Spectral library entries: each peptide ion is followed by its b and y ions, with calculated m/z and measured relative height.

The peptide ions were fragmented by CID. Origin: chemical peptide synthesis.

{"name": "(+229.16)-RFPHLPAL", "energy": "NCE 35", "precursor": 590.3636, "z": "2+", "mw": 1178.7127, "data": {"203.139": [3, "y2"],"300.192": [49, "y3"],"324.197": [3, "y6²⁺"],"384.229": [47, "b4²⁺"],"386.271": [15, "b1"],"413.276": [12, "y4"],"440.771": [96, "b5²⁺"],"489.298": [37, "b6²⁺"],"524.816": [71, "b7²⁺"],"533.340": [92, "b2"],"550.335": [6, "y5"],"630.393": [3, "b3"],"647.388": [10, "y6"],"767.451": [26, "b4"],"794.456": [6, "y7"],"880.535": [100, "b5"]}}

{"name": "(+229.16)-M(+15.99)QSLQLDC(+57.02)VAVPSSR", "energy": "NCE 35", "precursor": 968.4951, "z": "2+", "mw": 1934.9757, "data": {"377.206": [4, "b1"],"446.236": [100, "y4"],"716.367": [6, "y13²⁺"],"946.523": [10, "b6"],"990.467": [14, "y9"],"1061.550": [50, "b7"],"1103.551": [13, "y10"],"1221.581": [4, "b8"],"1231.610": [13, "y11"],"1320.649": [9, "b9"],"1344.694": [8, "y12"],"1391.686": [14, "b10"],"1431.726": [10, "y13"],"1490.754": [53, "b11"],"1559.785": [8, "y14"],"1761.871": [3, "b14"]}}

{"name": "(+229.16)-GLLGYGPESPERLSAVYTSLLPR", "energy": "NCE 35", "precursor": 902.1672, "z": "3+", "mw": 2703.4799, "data": {"272.172": [2, "y2"],"287.192": [4, "b1"],"400.276": [9, "b2"],"498.340": [1, "y4"],"513.360": [10, "b3"],"570.381": [9, "b4"],"585.372": [2, "y5"],"686.420": [4, "y6"],"688.406": [26, "y12²⁺"],"733.445": [14, "b5"],"743.399": [6, "b12²⁺"],"752.928": [2, "y13²⁺"],"790.466": [16, "b6"],"799.941": [3, "b13²⁺"],"801.454": [8, "y14²⁺"],"843.457": [5, "b14²⁺"],"844.970": [100, "y15²⁺"],"849.483": [11, "y7"],"878.975": [8, "b15²⁺"],"887.519": [2, "b7"],"928.509": [11, "b16²⁺"],"948.551": [8, "y8"],"958.018": [4, "y17²⁺"],"986.529": [18, "y18²⁺"],"1010.041": [5, "b17²⁺"],"1016.561": [32, "b8"],"1019.588": [8, "y9"],"1060.565": [5, "b18²⁺"],"1068.060": [10, "y19²⁺"],"1096.571": [38, "y20²⁺"],"1103.593": [20, "b9"],"1106.620": [13, "y10"],"1153.113": [15, "y21²⁺"],"1160.623": [11, "b20²⁺"],"1209.655": [7, "y22²⁺"],"1217.165": [14, "b21²⁺"],"1219.704": [11, "y11"],"1265.691": [7, "b22²⁺"],"1329.689": [6, "b11"]}}

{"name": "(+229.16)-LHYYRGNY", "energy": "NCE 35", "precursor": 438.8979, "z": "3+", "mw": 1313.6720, "data": {"182.081": [12, "y1"],"240.660": [37, "b2²⁺"],"322.192": [9, "b3²⁺"],"336.659": [2, "y5²⁺"],"343.254": [26, "b1"],"403.724": [5, "b4²⁺"],"418.190": [52, "y6²⁺"],"480.313": [86, "b2"],"481.774": [25, "b5²⁺"],"486.720": [3, "y7²⁺"],"509.247": [12, "y4"],"510.285": [9, "b6²⁺"],"567.306": [100, "b7²⁺"],"643.377": [3, "b3"],"672.310": [43, "y5"],"835.373": [31, "y6"]}}

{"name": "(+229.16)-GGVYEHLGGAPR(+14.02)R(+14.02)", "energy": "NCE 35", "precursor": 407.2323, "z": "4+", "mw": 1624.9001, "data": {"189.135": [6, "y1"],"228.656": [2, "y3²⁺"],"292.685": [6, "y5²⁺"],"297.847": [52, "y8³⁺"],"321.196": [78, "y6²⁺"],"340.861": [3, "y9³⁺"],"344.213": [5, "b2"],"377.738": [100, "y7²⁺"],"395.216": [7, "y10³⁺"],"428.239": [4, "y11³⁺"],"436.727": [61, "b6²⁺"],"443.282": [27, "b3"],"446.267": [41, "y8²⁺"],"447.246": [26, "y12³⁺"],"456.304": [2, "y3"],"479.932": [8, "b12³⁺"],"493.269": [8, "b7²⁺"],"510.789": [12, "y9²⁺"],"521.780": [2, "b8²⁺"],"550.290": [3, "b9²⁺"],"584.363": [1, "y5"],"585.809": [3, "b10²⁺"],"592.320": [6, "y10²⁺"],"606.345": [19, "b4"],"641.384": [2, "y6"],"735.387": [27, "b5"]}}

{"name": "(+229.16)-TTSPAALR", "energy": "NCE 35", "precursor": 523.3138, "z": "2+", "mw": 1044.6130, "data": {"175.119": [46, "y1"],"331.218": [15, "b1"],"359.240": [15, "y3"],"432.266": [15, "b2"],"614.362": [15, "y6"],"687.387": [46, "b5"],"715.410": [46, "y7"],"758.425": [100, "b6"],"871.509": [62, "b7"]}}

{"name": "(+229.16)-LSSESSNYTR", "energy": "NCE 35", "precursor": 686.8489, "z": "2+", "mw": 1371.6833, "data": {"276.167": [3, "y2"],"343.254": [38, "b1"],"430.286": [19, "b2"],"439.230": [8, "y3"],"517.318": [17, "b3"],"553.273": [6, "y4"],"640.305": [11, "y5"],"646.361": [70, "b4"],"727.337": [71, "y6"],"733.393": [24, "b5"],"820.425": [21, "b6"],"856.380": [12, "y7"],"934.468": [54, "b7"],"943.412": [31, "y8"],"1030.444": [100, "y9"],"1097.531": [30, "b8"],"1198.579": [30, "b9"]}}

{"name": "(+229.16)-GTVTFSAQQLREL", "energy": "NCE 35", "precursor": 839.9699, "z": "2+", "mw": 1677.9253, "data": {"287.192": [13, "b1"],"388.239": [26, "b2"],"417.246": [8, "y3"],"429.246": [3, "y7²⁺"],"487.308": [28, "b3"],"530.330": [10, "y4"],"588.355": [33, "b4"],"596.820": [5, "y10²⁺"],"646.354": [8, "y11²⁺"],"658.388": [18, "y5"],"696.878": [3, "y12²⁺"],"709.901": [82, "b11²⁺"],"735.424": [41, "b5"],"774.423": [100, "b12²⁺"],"786.447": [18, "y6"],"822.456": [54, "b6"],"857.484": [18, "y7"],"893.493": [26, "b7"],"944.516": [38, "y8"],"1021.552": [41, "b8"],"1091.584": [41, "y9"],"1149.610": [31, "b9"],"1192.632": [62, "y10"],"1262.694": [15, "b10"],"1291.700": [18, "y11"],"1392.748": [13, "y12"]}}

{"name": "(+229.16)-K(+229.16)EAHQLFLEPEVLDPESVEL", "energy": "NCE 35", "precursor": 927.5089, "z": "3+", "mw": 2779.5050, "data": {"526.816": [1, "b5²⁺"],"583.358": [2, "b6²⁺"],"656.893": [6, "b7²⁺"],"673.340": [7, "y6"],"713.435": [5, "b8²⁺"],"777.956": [25, "b9²⁺"],"788.367": [2, "y7"],"891.004": [7, "b11²⁺"],"940.538": [8, "b12²⁺"],"997.509": [26, "y17²⁺"],"1054.593": [100, "b14²⁺"],"1167.641": [6, "b16²⁺"],"1211.157": [1, "b17²⁺"],"1226.615": [4, "y11"],"1260.691": [3, "b18²⁺"],"1554.904": [2, "b9"]}}

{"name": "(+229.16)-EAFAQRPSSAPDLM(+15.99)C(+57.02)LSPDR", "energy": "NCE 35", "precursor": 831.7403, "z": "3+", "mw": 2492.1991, "data": {"466.761": [8, "b6²⁺"],"610.276": [8, "y10²⁺"],"637.838": [8, "b10²⁺"],"743.878": [100, "b12²⁺"],"800.420": [17, "b13²⁺"],"1007.465": [17, "y8"],"1160.051": [33, "b19²⁺"]}}

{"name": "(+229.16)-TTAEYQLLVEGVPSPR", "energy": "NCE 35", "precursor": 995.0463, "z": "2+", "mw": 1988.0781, "data": {"331.218": [11, "b1"],"359.204": [3, "y3"],"420.732": [1, "y8²⁺"],"432.266": [15, "b2"],"456.257": [41, "y4"],"503.303": [19, "b3"],"555.325": [7, "y5"],"612.346": [100, "y6"],"632.345": [70, "b4"],"741.389": [51, "y7"],"795.409": [37, "b5"],"840.457": [47, "y8"],"923.467": [67, "b6"],"953.541": [47, "y9"],"1036.551": [69, "b7"],"1066.625": [41, "y10"],"1149.635": [64, "b8"],"1194.684": [35, "y11"],"1248.704": [46, "b9"],"1357.747": [60, "y12"],"1377.746": [44, "b10"],"1434.768": [20, "b11"],"1486.790": [25, "y13"],"1533.836": [33, "b12"],"1557.827": [21, "y14"],"1658.875": [27, "y15"],"1717.921": [2, "b14"],"1814.974": [4, "b15"]}}

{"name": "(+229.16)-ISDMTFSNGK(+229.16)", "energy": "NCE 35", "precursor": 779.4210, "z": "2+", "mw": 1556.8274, "data": {"343.254": [15, "b1"],"376.276": [7, "y1"],"430.286": [8, "b2"],"433.297": [11, "y2"],"545.313": [100, "b3"],"547.340": [11, "y3"],"634.372": [24, "y4"],"676.354": [16, "b4"],"781.441": [1, "y5"],"882.488": [22, "y6"],"924.470": [12, "b6"],"1011.502": [7, "b7"],"1013.529": [81, "y7"],"1125.545": [7, "b8"],"1128.556": [11, "y8"],"1182.566": [4, "b9"],"1215.588": [35, "y9"]}}

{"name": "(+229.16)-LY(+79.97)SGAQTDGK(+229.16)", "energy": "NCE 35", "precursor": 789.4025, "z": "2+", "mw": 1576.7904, "data": {"343.254": [8, "b1"],"376.276": [25, "y1"],"433.297": [100, "y2"],"548.324": [9, "y3"],"586.284": [10, "b2"],"618.279": [4, "y9²⁺"],"649.372": [12, "y4"],"673.316": [13, "b3"],"730.337": [15, "b4"],"777.430": [11, "y5"],"801.375": [12, "b5"],"848.468": [10, "y6"],"905.489": [18, "y7"],"929.433": [14, "b6"],"992.521": [12, "y8"],"1030.481": [3, "b7"],"1145.508": [84, "b8"],"1202.529": [11, "b9"],"1235.551": [9, "y9"]}}